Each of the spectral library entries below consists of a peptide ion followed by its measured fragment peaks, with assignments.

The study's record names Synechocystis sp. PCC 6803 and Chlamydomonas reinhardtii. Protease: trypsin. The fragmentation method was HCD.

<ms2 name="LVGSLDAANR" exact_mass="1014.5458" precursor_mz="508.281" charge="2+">
<masses>127.727 137.997 175.119 185.165 187.107 192.850 200.136 213.160 226.262 226.277 238.881 310.544 431.236 488.162 546.265 659.348 803.398 833.463 902.471</masses>
<heights>6 7 11 58 25 7 6 17 15 81 7 7 22 8 9 7 100 7 14</heights>
<annotation>"" "" "y1" "a2" "" "" "" "b2" "" "" "" "" "y4" "" "y5" "y6" "y8" "" "y9"</annotation>
</ms2>
Assignment confidence: 0.99

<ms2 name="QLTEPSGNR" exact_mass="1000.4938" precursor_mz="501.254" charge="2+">
<masses>174.173 175.119 196.144 197.128 214.155 224.139 225.124 226.269 226.284 242.150 265.638 308.160 315.980 325.185 326.170 346.185 433.214 454.231 483.245 492.247 513.238 530.267 659.310 760.354 873.438</masses>
<heights>6 11 16 19 42 10 10 51 21 7 17 8 7 7 11 8 12 8 11 31 12 100 22 70 8</heights>
<annotation>"" "y1" "" "" "a2" "b2-H2O" "b2-NH3" "" "" "b2" "y5 2+" "" "" "b3-H2O" "b3-NH3" "y3" "y4" "b4-H2O" "" "precursor-H2O 2+" "y5-NH3" "y5" "y6" "y7" "y8"</annotation>
</ms2>
Assignment confidence: 0.99

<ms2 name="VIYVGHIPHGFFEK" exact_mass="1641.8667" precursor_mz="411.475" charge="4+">
<masses>120.081 129.102 130.086 136.075 147.113 177.102 185.165 195.087 213.160 223.155 226.275 235.120 235.144 249.159 251.150 263.139 277.154 294.156 308.171 379.244 407.239 423.222 429.225 431.221 457.220 477.577 511.744 570.298 584.797 586.276 599.309 627.311 634.337 715.322 715.862 716.366 764.371 843.408 861.423 974.510</masses>
<heights>14 9 12 100 13 4 47 58 5 5 69 6 35 22 6 10 12 30 23 6 5 15 5 9 6 6 6 10 17 8 4 15 7 9 5 6 14 7 95 12</heights>
<annotation>"Imm-F" "y1-H2O" "y1-NH3" "Imm-Y" "y1" "" "a2" "internal-GH" "b2" "internal-HI-CO" "" "internal-PH" "internal-YV-CO" "internal-IY-CO" "internal-HI" "internal-YV" "internal-IY" "internal-VGH" "internal-GHI" "" "internal-VGHI" "y3" "" "y7 2+" "internal-YVGH" "y12 3+" "" "y4" "y10 2+" "internal-PHGFF" "" "y5" "y11 2+" "internal-PHGFFE" "y12 2+" "y12 2+ isotope" "y6" "y7-H2O" "y7" "y8"</annotation>
</ms2>
Assignment confidence: 0.99

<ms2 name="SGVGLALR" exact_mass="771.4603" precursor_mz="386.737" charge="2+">
<masses>120.081 145.061 157.936 171.303 175.119 186.618 198.544 226.269 226.284 242.149 340.695 359.240 360.260 377.733 397.475 434.830 435.027 472.321 493.371 529.345 559.342 628.406 638.232 685.431</masses>
<heights>29 12 14 12 25 12 13 100 42 17 15 16 13 13 14 12 12 15 15 97 14 20 13 15</heights>
<annotation>"" "b2" "" "" "y1" "" "" "" "" "internal-GLA" "" "y3" "" "precursor-H2O 2+" "" "" "" "y4" "" "y5" "" "y6" "" "y7"</annotation>
</ms2>
Assignment confidence: 0.99